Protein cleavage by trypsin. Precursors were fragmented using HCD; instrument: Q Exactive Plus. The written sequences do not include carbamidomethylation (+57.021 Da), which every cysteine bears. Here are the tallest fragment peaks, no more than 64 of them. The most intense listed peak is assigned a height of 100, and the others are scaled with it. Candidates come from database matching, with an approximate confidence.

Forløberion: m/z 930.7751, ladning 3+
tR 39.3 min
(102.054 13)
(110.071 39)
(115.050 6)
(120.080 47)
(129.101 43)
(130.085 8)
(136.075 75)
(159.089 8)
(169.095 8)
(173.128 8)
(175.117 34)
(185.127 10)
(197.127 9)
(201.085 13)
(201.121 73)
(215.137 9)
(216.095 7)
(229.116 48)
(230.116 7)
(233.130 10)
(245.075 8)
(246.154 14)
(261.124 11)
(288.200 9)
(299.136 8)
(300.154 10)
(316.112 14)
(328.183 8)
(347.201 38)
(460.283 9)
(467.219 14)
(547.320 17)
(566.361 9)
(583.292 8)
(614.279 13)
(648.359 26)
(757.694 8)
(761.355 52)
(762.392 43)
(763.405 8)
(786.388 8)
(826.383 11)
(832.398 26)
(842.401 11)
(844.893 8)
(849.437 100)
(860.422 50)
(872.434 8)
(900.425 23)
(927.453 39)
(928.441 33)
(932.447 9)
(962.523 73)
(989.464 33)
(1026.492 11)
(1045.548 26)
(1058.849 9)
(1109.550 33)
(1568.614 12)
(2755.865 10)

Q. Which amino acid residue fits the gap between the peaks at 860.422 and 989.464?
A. The separation is 129.042, consistent with glutamate (E) at residue mass 129.043.

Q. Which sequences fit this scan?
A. HTLDFFVESM(+15.99)TEDLM(+15.99)LSNTSITAR
Match confidence: 99%
Other possibilities: none

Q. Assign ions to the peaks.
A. 102.054 is E immonium, 110.071 is H immonium, 120.080 is F immonium, 173.128 is int(LS-28), 175.117 is y1, 197.127 is int(TL-18), 201.121 is int(LS), 215.137 is int(TL), 216.095 is int(NT), 229.116 is int(LD), 233.130 is int(LM(+15.99)-28), 245.075 is int(ED), 246.154 is y2, 261.124 is int(LM(+15.99)), 347.201 is y3, 460.283 is y4, 467.219 is b4, 547.320 is y5, 648.359 is y6, 761.355 is b6, 849.437 is y8, 860.422 is b7, 962.523 is y9, 989.464 is b8, 1045.548 is y10-64, 1109.550 is y10

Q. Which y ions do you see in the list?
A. y1, y2, y3, y4, y5, y6, y8, y9 and y10.

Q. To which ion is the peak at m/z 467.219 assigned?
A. m/z 467.219, ion b4, the first 4 residues (HTLD), charge 1+.

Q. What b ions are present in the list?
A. b4, b6, b7 and b8.

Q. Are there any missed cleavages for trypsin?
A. It has none.